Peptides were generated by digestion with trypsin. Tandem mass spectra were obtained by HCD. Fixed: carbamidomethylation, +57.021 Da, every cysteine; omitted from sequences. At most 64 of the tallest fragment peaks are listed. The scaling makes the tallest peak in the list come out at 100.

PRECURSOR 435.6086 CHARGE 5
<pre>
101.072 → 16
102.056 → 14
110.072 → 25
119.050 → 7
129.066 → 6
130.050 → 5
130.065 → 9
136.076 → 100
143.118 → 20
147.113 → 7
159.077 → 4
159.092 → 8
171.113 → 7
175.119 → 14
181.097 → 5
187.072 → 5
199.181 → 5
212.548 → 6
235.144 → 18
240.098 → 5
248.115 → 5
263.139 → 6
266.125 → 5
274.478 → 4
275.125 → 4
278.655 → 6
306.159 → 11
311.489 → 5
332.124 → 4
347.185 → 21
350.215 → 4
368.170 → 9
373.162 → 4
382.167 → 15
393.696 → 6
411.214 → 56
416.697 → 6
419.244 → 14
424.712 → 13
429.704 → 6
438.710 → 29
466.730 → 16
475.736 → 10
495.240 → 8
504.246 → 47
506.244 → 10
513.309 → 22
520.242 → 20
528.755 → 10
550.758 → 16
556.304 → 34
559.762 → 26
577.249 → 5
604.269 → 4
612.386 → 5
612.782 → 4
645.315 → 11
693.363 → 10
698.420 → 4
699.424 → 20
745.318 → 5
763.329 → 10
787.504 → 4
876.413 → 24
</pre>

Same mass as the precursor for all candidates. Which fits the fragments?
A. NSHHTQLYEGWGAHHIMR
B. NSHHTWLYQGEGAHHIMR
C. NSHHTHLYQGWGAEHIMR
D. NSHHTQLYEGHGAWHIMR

Candidate B.

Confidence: high, 99%
Ions assigned: immonium Q 101.072; immonium E 102.056; immonium H 110.072; int GA 129.066; immonium Y 136.076; int GE-CO 159.077; immonium W 159.092; y1 175.119; int GE 187.072; int GAH 266.125; y7+++ 274.478; int HH 275.125; y4++ 278.655; y2 306.159; y5++ 347.185; b6-H2O++ 373.162; b6++ 382.167; y7++ 411.214; y3 419.244; b7-H2O++ 429.704; b7++ 438.710; y8-H2O++ 466.730; y8++ 475.736; y9-H2O++ 495.240; y9++ 504.246; b8++ 520.242; y4 556.304; y10-NH3++ 559.762; b5 577.249; b10-NH3++ 604.269; b10++ 612.782; y5 693.363; b6-H2O 745.318; b6 763.329; b7 876.413